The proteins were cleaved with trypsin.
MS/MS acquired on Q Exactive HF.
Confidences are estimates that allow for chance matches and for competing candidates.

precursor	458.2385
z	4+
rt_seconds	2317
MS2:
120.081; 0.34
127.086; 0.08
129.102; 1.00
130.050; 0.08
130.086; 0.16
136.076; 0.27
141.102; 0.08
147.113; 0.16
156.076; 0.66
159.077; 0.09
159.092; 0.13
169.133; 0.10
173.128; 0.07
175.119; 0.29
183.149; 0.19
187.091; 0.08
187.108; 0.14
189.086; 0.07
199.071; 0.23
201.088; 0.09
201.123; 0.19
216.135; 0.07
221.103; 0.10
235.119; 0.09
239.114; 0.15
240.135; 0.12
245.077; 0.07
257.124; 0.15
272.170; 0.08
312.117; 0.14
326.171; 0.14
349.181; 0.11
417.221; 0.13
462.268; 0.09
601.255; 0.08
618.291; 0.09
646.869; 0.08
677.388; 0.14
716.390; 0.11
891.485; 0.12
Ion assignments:
ion	m/z
y_1	175.119
y_3	349.181
y_4	462.268
y_6	677.388
y_8	891.485
b_5	601.255
Hits:
1. EREEGQPLDVSKISSR: 90%
Calculated mass: 1828.9279 Da | Bond coverage: 6 of 15 | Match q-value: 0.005 | Order not fixed by the main ion series: E1-G5, Q6-L8, D9-V10, S11-K12